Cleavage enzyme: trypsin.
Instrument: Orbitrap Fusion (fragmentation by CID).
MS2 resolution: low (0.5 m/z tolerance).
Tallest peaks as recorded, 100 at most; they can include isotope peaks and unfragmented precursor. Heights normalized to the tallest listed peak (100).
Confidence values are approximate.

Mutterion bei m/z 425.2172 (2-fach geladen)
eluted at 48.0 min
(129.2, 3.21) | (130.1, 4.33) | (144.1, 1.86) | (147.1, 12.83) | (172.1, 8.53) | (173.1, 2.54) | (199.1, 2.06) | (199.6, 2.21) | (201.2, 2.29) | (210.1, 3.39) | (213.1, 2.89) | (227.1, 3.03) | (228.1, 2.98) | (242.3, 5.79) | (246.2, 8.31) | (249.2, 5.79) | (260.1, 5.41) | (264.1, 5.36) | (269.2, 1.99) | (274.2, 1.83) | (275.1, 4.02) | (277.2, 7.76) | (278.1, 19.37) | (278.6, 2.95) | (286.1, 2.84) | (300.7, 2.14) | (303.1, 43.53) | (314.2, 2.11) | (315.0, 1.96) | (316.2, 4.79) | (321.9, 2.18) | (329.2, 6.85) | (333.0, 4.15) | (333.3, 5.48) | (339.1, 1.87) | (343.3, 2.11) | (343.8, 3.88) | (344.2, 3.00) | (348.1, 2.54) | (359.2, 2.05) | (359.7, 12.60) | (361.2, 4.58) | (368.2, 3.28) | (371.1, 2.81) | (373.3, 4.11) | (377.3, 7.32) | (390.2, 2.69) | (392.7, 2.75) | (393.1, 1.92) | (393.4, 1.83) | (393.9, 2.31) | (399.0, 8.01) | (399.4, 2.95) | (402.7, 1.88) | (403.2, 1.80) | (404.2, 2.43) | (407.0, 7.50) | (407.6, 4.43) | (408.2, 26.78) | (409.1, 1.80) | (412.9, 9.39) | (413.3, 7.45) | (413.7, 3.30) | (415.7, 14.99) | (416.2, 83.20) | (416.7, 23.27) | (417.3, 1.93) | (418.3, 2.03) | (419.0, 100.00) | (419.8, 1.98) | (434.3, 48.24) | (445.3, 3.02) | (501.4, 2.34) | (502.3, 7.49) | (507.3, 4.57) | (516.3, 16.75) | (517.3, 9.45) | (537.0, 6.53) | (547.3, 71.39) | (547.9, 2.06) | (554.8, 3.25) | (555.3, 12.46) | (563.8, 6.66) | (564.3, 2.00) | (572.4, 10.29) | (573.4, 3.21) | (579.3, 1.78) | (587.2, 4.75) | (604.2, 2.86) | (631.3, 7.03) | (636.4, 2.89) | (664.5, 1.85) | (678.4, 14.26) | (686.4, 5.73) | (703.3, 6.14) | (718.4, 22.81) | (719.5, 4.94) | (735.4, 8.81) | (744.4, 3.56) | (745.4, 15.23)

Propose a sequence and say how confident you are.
{"NGMIGMVK": 0.99}

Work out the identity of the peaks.
130.1 is y1-NH3 | 147.1 is y1 | 172.1 is b2 | 246.2 is y2 | 275.1 is a3 | 286.1 is b3-NH3 | 303.1 is b3 | 377.3 is y3 | 434.3 is y4 | 547.3 is y5 | 604.2 is b6 | 678.4 is y6 | 703.3 is b7 | 718.4 is y7-NH3 | 719.5 is y7-NH3 13C | 735.4 is y7

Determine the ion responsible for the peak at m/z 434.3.
The signal at m/z 434.3 corresponds to y4, namely the last 4 residues (GMVK), charge 1+.

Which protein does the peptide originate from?
Dihydrolipoamide acetyltransferase component of pyruvate dehydrogenase complex (AB1Y20_011740, A0AB34II98), residues 594 to 601.

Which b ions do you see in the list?
b2, b3, b6 and b7.